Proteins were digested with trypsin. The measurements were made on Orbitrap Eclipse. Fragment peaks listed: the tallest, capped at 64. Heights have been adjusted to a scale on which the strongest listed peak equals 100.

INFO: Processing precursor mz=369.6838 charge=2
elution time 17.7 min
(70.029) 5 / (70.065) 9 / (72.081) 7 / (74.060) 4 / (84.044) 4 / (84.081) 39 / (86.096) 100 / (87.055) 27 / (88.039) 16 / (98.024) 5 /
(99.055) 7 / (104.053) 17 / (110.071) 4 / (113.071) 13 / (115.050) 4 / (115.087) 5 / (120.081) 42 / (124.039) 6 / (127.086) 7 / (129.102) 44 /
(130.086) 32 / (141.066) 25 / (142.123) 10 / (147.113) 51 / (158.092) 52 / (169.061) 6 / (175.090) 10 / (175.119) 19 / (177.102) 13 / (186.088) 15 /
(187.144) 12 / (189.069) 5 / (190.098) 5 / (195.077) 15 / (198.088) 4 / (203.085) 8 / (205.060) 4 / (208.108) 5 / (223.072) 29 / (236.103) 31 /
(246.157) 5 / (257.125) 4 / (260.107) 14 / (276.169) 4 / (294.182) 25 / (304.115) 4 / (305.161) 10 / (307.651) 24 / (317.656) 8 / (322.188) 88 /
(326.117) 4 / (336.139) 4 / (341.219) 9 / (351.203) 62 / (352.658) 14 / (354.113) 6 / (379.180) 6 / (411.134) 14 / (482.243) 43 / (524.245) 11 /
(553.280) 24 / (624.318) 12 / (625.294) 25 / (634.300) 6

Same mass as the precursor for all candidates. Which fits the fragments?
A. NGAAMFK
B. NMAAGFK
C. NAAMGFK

Select C (NAAMGFK). Matching the b and y ions to the spectrum gives 3 for A, 4 for B and 8 for C.

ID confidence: firm, 99%
Peak annotations: 147.113: y1 +K, 294.182: y2 +F, 351.203: y3 +G, 482.243: y4 +M, 553.280: y5 +A, 624.318: y6 +A, 186.088: b2 +NA, 257.125: b3 +A, 129.102: y1-H2O, 130.086: y1-NH3, 276.169: y2-H2O, 169.061: b2-NH3, 87.055: a1, 158.092: a2, 260.107: internal AMG, 336.139: internal MGF, 84.081: K-NH3 immonium, 104.053: M immonium, 120.081: F immonium